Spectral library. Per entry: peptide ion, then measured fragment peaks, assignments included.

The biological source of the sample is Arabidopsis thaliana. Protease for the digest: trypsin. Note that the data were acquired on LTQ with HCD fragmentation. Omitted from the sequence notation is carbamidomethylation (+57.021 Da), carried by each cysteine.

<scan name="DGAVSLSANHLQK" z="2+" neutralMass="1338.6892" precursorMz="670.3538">
<mass>110.071 126.055 129.102 130.086 133.043 136.076 143.118 145.097 147.113 154.050 155.081 171.076 171.112 173.056 173.092 175.118 185.165 187.108 189.087 199.071 203.102 216.098 217.081 232.140 244.092 244.165 245.073 248.160 256.129 258.142 270.144 315.166 325.150 332.108 343.160 343.233 346.140 360.103 395.202 407.232 410.135 426.204 523.264 548.808 576.178 605.329 606.335 633.358 652.304 661.290 710.391 765.390 780.393 797.426 815.465 879.460 880.423 881.415 910.512 997.541 1009.457 1065.560 1124.484 1139.583</mass>
<height>11 10 27 17 7 11 9 11 25 8 7 16 8 29 15 13 7 8 56 14 8 11 50 16 100 8 17 8 16 9 9 10 11 19 26 9 9 15 15 9 18 8 24 9 8 41 44 9 47 7 7 24 20 32 13 29 35 13 13 41 14 9 37 8</height>
<ann>"immonium H" "" "y1-H2O" "y1-NH3" "" "" "" "" "y1" "" "" "" "" "b2" "" "" "" "" "" "" "" "a3" "" "" "b3" "" "" "" "" "y2-NH3" "" "a4" "b4-H2O" "" "b4" "" "" "" "" "" "" "" "" "y10^2+" "" "" "" "" "" "" "y6" "" "y7-NH3" "y7" "" "" "" "" "y8" "y9" "" "" "" ""</ann>
</scan>
Assignment confidence: 0.99

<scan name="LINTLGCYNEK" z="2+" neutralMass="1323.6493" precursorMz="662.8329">
<mass>101.071 110.071 120.081 129.102 136.075 147.112 157.133 159.076 159.091 166.061 175.119 179.048 185.128 187.071 187.144 198.087 199.180 200.103 213.159 215.138 216.098 220.107 227.174 228.134 237.134 243.133 248.160 249.126 268.164 283.139 284.119 301.150 314.205 341.219 364.186 369.213 370.211 379.196 390.201 396.223 397.207 401.202 402.206 414.234 468.283 485.307 495.292 496.282 513.304 613.822 618.324 644.347 645.340 650.269 654.310 654.815 702.339 763.354 770.312 883.398 910.419 1089.573 1098.484 1141.516</mass>
<height>26 33 27 39 47 31 27 22 16 29 73 16 30 18 16 15 100 64 20 38 25 18 33 30 61 25 26 41 19 59 15 64 16 19 16 39 15 23 17 81 69 29 33 54 16 24 43 20 31 22 16 52 53 25 19 21 19 22 48 17 28 27 32 18</height>
<ann>"" "" "" "y1-H2O" "immonium Y" "y1" "" "" "" "" "" "" "" "" "" "" "a2" "" "" "" "" "" "b2" "" "" "" "" "" "" "" "" "" "" "b3" "" "" "" "" "y3" "" "" "" "" "" "" "" "" "" "" "" "" "" "" "" "precursor-NH3^2+" "precursor-NH3^2+ isotope" "" "" "y6" "y7" "" "" "y9" ""</ann>
</scan>
Assignment confidence: 0.99

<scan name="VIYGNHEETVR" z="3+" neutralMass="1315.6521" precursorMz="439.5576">
<mass>102.055 104.053 110.071 120.081 129.102 130.086 133.061 136.075 143.117 147.113 155.093 155.117 156.076 157.133 158.092 170.060 172.071 173.128 175.118 185.128 185.164 186.087 197.127 201.123 209.091 213.158 219.116 226.118 229.117 233.130 235.107 244.165 248.159 262.140 274.185 276.155 343.207 356.133 379.200 385.693 407.196 430.701 431.198 471.224 490.257 503.168 544.247 552.755 585.242 592.251 595.273 607.310 618.325 619.312 630.354 633.320 652.307 667.283 676.328 692.347 694.339 731.283 732.291 763.386</mass>
<height>9 9 92 67 85 57 7 34 16 86 14 7 11 36 7 8 13 24 38 10 50 12 9 23 8 10 17 14 8 8 7 41 9 12 8 10 10 19 8 11 100 9 14 16 8 8 13 32 10 8 10 16 8 8 11 15 9 14 13 25 10 11 12 8</height>
<ann>"immonium E" "" "immonium H" "" "" "" "" "immonium Y" "" "" "" "" "" "" "y1-NH3" "" "" "" "y1" "" "a2" "" "" "" "" "b2" "" "" "" "" "" "" "" "" "y2" "" "" "" "" "y6^2+" "b7^2+" "" "" "y8^2+" "" "" "y9-NH3^2+" "y9^2+" "" "" "" "" "" "" "" "y5" "" "" "" "" "" "" "" ""</ann>
</scan>
Assignment confidence: 0.99